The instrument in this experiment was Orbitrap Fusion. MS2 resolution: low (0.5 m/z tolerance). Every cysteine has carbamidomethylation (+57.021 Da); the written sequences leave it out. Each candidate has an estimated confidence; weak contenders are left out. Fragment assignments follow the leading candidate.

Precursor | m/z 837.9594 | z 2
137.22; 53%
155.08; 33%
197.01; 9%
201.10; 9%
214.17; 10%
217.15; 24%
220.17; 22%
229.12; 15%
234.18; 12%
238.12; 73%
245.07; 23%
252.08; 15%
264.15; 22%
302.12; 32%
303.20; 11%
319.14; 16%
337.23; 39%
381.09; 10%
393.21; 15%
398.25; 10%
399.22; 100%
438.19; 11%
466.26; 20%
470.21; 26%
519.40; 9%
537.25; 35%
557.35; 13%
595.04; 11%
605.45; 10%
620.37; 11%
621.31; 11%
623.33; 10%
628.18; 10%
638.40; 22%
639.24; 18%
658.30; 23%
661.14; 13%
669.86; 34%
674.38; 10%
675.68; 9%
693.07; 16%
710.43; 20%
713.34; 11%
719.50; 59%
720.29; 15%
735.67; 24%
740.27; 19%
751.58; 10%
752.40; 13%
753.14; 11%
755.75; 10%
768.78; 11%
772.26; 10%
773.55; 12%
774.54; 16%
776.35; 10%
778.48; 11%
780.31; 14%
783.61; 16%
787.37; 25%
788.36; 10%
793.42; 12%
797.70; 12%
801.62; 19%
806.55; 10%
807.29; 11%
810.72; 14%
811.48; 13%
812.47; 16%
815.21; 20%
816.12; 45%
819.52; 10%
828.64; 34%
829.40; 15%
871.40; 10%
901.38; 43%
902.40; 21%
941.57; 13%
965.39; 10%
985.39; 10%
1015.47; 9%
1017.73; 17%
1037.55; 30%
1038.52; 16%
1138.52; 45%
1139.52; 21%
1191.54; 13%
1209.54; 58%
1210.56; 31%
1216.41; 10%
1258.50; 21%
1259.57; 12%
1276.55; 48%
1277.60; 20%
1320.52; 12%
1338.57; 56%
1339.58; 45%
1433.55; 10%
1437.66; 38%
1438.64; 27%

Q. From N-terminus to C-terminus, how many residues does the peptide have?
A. The peptide has 15 residues.

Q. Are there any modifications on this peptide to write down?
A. Yes, a heavy SILAC label on K2, a heavy SILAC label on K7 and a heavy SILAC label on K15.

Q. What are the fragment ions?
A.
y1	155.08
y2	302.12
y3	399.22
y4	470.21
y5	557.35
y6	658.30
y7	787.37
y8	901.38
y9	1037.55
y9^2	519.40
y10	1138.52
y11	1209.54
y11^2	605.45
y12	1338.57
y12^2	669.86
y13	1437.66
y13^2	719.50
b2	238.12
b3	337.23
b4	466.26
b5	537.25
b6	638.40
b7	774.54
b12	1276.55
y11-18	1191.54
b2-18	220.17
b3-18	319.14
b6-18	620.37
b6-17	621.31
b8-17	871.40
b12-18	1258.50
a4	438.19
p-18^2	828.64
y7 isotope	788.36
y8 isotope	902.40
y9 isotope	1038.52
y10 isotope	1139.52
y11 isotope	1210.56
b12 isotope	1277.60
y12 isotope	1339.58
y13 isotope	1438.64

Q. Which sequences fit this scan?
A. TK[Label:13C(6)15N(2)]VEATK[Label:13C(6)15N(2)]NETSAPFK[Label:13C(6)15N(2)] (almost certain)

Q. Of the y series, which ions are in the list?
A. y1, y2, y3, y4, y5, y6, y7, y8, y9, y10, y11, y12 and y13.